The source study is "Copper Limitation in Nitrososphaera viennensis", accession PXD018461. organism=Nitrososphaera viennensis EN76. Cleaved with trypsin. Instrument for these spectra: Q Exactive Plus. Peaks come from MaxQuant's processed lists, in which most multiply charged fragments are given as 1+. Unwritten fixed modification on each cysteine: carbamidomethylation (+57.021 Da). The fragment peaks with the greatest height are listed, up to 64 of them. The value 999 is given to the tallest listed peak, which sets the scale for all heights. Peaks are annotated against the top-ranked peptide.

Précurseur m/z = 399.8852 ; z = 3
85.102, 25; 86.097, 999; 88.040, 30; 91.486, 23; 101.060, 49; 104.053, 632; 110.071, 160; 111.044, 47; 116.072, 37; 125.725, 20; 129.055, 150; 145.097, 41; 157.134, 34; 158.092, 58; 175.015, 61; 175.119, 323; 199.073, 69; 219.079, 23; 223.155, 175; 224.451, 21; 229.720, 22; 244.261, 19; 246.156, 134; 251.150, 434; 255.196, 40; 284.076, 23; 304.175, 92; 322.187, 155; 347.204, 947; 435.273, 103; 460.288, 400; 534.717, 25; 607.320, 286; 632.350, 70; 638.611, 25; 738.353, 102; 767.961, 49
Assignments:
- 175.119: y1
- 246.156: y2
- 347.204: y3
- 460.288: y4
- 251.150: b2
- 322.187: b3
- 435.273: b4
- 607.320: b6
- 738.353: b7
- 158.092: y1-NH3
- 304.175: b3-H2O
- 223.155: a2
- 86.097: L/I immonium
- 88.040: D immonium
- 104.053: M immonium
- 110.071: H immonium
Sequences that fit:
- HLAIGDMITAR (0.99)
Calculated monoisotopic mass: 1196.6336 Da; Explained intensity: 85%; Backbone bonds with an ion: 8 of 10; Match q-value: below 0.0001; Protein match: Exosome complex RNA-binding protein (ecr, A0A060HLZ5); Stretches of unproven order: H1-L2, G5-D6